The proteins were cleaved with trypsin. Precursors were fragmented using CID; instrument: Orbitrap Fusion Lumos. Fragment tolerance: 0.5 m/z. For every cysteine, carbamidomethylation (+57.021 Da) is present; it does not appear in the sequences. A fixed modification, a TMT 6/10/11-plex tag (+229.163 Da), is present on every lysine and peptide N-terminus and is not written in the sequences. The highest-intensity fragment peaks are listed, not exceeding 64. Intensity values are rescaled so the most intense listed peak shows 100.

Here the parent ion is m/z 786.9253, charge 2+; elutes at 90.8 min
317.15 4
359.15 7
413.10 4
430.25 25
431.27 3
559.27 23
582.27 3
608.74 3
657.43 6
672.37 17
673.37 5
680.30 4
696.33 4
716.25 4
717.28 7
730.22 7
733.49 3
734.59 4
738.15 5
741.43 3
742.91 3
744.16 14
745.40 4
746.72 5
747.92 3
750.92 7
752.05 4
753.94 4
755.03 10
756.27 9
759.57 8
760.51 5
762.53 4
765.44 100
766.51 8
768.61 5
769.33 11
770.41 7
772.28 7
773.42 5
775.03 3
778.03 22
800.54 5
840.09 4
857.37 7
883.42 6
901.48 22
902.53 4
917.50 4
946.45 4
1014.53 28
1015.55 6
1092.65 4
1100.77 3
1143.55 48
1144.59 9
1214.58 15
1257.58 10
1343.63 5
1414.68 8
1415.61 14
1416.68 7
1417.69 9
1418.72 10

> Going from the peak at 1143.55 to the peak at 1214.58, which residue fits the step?
Taking the difference yields 71.03, in agreement with alanine (A), residue mass 71.04.

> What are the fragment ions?
800.54 y7, 1143.55 y10, 1214.58 y11, 359.15 b1, 773.42 b5, 430.25 y4 or b2, 559.27 y5 or b3, 672.37 b4 or y6, 901.48 y8 or b6, 1014.53 y9 or b7, 778.03 precursor-H2O^2, 1144.59 y10 M+1

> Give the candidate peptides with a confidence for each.
- EAEITQIEPTGR, 99%

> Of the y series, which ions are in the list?
y7, y10 and y11.

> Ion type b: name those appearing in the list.
b1 and b5.